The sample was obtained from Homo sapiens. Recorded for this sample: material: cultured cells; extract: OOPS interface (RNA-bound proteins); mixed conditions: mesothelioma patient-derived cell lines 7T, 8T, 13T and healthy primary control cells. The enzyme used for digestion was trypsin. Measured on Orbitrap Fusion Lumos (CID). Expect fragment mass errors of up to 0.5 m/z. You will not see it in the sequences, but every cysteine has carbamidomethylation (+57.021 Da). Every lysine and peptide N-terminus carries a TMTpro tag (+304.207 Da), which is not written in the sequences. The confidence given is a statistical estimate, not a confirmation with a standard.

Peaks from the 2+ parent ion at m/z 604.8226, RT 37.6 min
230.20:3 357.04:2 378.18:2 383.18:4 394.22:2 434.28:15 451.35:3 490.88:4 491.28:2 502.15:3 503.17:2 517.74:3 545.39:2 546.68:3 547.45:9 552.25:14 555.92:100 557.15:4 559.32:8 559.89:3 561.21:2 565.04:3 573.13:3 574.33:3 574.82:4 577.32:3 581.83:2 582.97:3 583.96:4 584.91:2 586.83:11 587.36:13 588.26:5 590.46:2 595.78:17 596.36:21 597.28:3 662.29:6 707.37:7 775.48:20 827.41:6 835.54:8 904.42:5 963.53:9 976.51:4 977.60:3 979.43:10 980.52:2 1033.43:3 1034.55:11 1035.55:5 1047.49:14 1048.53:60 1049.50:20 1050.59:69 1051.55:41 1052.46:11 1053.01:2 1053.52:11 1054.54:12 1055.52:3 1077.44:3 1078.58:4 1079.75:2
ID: ELCQQAR [fairly high, 90%]
PTMs: only the fixed ones
Elemental formula: C43[13C]7H86N14[15N]2O16S
Monoisotopic mass: 1207.6304 Da
Share of listed intensity explained: 17%
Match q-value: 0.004
Residues the ladder does not order: none
Explained peaks:
y5: 662.29
y6: 775.48
b1: 434.28
b2: 547.45
b3: 707.37
b4: 835.54
b5: 963.53
b6: 1034.55
p-H2O²⁺: 595.78
b6 isotope: 1035.55